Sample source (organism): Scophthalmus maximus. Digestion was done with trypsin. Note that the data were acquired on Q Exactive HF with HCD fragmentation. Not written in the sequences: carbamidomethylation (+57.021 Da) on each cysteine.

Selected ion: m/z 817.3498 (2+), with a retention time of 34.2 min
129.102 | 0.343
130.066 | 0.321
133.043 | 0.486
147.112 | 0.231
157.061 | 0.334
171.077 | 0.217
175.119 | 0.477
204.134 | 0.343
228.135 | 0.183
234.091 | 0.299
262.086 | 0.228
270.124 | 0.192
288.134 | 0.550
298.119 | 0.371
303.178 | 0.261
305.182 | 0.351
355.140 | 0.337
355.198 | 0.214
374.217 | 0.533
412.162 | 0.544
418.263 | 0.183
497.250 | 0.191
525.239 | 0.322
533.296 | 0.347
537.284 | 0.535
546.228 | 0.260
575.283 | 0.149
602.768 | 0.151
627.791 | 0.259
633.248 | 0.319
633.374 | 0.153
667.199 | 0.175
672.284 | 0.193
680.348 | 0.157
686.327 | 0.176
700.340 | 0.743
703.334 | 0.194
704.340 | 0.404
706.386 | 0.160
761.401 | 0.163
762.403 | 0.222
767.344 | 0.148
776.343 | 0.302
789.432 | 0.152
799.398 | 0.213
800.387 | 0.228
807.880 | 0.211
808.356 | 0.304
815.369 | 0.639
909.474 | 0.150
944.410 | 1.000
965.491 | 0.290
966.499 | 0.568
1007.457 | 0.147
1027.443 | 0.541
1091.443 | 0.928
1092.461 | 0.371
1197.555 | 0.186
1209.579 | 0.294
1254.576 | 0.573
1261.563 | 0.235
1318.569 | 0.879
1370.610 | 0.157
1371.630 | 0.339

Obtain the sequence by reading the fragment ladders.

Precursor at m/z 817.3498 and 2+, hence neutral mass 1632.685 Da.

y series from the C-terminal end, starting value H2O + H+ (19.018):
y1 175.119: +156.101 = R
y2 303.178: +128.059 = Q
y3 374.217: +71.039 = A
y4 537.284: +163.067 = Y
y5 700.340: +163.056 = Y
y6 815.369: +115.029 = D
y7 944.410: +129.041 = E
y8 1091.443: +147.033 = M(+15.99)
y10 1261.563: +170.120 = possibly A + V, or G + L/I (order not shown)
y11 1318.569: +57.006 = G
From the final y ion to the whole peptide (MH+): 315.12 = possibly E + W (order not shown)

That gives [315.12 Da]G[170.120 Da]M[+15.9949]EDYYAQR; these steps do not settle the rest.

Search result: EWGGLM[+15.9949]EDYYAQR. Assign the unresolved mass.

315.12 = EW (calculated 315.122)
170.120 = GL (calculated 170.106)
Whole peptide: calculated 1632.688 Da, measured 1632.685.

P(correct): 99%
Ions assigned:
y7	944.410
y8	1091.443
y11	1318.569
y5	700.340
y6	815.369
y11-CH4SO	1254.576
a2	288.134
b4-H2O	412.162
y8-CH4SO	1027.443
y4	537.284
y3	374.217
y1	175.119
b2-H2O	298.119
b3-H2O	355.140
b5-H2O	525.239
parent-H2O²⁺	808.356
y2	303.178
y8²⁺	546.228
y10	1261.563
b6-H2O	672.284
y10-CH4SO	1197.555
GGL internal	228.135
y9²⁺	602.768